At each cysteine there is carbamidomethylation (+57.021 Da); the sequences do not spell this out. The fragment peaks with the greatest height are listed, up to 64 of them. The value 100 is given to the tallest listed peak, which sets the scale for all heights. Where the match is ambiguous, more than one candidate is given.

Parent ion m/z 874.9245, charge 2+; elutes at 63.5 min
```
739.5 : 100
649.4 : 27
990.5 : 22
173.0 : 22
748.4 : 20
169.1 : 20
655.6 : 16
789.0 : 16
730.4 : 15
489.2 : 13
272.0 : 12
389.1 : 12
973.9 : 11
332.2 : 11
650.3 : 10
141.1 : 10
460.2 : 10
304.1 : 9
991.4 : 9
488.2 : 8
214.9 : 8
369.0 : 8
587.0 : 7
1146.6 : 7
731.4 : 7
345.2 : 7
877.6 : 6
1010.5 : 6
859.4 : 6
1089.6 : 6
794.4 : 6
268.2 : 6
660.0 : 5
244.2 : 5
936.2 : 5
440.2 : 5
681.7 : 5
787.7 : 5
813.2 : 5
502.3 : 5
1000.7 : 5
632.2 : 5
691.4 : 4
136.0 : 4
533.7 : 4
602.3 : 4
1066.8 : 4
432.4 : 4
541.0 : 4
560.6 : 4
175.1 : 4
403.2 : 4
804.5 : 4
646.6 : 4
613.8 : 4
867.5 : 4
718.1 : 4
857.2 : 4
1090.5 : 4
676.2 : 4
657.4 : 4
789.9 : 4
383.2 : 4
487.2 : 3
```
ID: [+43.0058]-EVPAYGVNQVCGSGLR (high, 90%)
Theoretical neutral mass: 1747.8312 Da
Error: +1.9 ppm
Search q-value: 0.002
Measured neutral mass: 1747.834 Da
Stretches of unproven order: N8-Q9, G12-S13, G14-L15
Interpreted peaks: Y immonium at 136.0, b(1) at 173.0, y(1) at 175.1, a(2) at 244.2, b(2) at 272.0, y(3) at 345.2, b(3) at 369.0, b(4) at 440.2, y(5) at 489.2, y(6) at 649.4, y(6) isotope at 650.3, y(12)++ at 655.6, y(7)-H2O or y(14)-H2O++ at 730.4, y(14)++ at 739.5, y(7) at 748.4, y(15)++ at 789.0, y(8)-NH3 at 859.4, y(9) at 990.5, y(9) isotope at 991.4, y(10) at 1089.6, y(10) isotope at 1090.5, y(11) at 1146.6

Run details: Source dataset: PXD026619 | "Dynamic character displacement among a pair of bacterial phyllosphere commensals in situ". The study's record names Rhizobium sp. Leaf68 and Sphingomonas sp. Leaf257. Proteolytic enzyme: trypsin. Which instrument and fragmentation? Orbitrap Fusion and HCD. Expect fragment mass errors of up to 0.5 m/z.